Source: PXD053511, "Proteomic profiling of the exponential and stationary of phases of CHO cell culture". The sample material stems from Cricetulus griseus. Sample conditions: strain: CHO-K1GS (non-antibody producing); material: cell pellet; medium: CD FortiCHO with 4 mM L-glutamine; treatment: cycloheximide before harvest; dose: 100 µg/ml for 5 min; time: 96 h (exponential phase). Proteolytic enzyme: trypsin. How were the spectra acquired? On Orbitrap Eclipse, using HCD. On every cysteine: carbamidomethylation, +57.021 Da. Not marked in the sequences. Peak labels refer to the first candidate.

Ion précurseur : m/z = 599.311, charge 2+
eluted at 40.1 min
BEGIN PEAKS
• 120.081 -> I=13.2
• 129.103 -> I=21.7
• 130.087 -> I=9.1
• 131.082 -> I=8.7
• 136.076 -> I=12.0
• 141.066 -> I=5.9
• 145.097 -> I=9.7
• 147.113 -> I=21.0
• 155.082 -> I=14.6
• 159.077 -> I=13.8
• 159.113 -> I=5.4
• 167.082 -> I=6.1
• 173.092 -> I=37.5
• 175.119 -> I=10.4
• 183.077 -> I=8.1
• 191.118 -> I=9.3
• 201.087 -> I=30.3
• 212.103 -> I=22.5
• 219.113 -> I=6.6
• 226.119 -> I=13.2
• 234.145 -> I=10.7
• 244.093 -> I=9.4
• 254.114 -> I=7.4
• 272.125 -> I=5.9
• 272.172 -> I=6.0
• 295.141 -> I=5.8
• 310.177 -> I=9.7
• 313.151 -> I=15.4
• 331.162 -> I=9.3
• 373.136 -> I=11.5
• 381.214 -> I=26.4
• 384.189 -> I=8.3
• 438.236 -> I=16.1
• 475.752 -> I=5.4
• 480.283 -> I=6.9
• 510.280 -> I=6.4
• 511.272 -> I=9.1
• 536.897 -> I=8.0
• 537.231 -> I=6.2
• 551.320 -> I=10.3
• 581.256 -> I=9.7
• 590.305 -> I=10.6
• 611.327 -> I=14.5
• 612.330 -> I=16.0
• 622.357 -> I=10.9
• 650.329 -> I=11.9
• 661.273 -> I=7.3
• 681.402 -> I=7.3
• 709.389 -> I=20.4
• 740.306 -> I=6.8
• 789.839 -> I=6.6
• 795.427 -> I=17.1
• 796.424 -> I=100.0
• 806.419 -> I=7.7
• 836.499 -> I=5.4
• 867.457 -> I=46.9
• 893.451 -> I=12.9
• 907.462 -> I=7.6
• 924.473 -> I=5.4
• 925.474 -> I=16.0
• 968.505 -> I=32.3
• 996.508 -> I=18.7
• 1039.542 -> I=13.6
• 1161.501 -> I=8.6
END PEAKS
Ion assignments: 796.424 (y8), 867.457 (y9), 173.092 (AT internal), 968.505 (y10), 381.214 (y3), 212.103 (b3-H2O), 129.103 (y1-H2O), 147.113 (y1), 709.389 (y7), 438.236 (y4), 313.151 (b4-H2O), 155.082 (AT-H2O internal), 159.077 (b2), 1039.542 (y11), 120.081 (immonium F), 622.357 (y6), 234.145 (y2), 590.305 (p-H2O²⁺), 551.320 (y5), 145.097 (AT-CO internal), 331.162 (b4), 130.087 (y1-NH3), 511.272 (y11-H2O²⁺), 131.082 (a2), 384.189 (b5-H2O), 141.066 (b2-H2O), 475.752 (y10-H2O²⁺)
Proposed peptides:
  ASATASSALGFSK	0.99
Molecular formula: C51H84N14O19; Calculated monoisotopic mass: 1196.6037 Da; Share of listed intensity explained: 59%; Backbone bonds with an ion: 11 of 12; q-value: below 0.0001; Observed mass: 1196.607 Da; Stretches of unproven order: A1-S2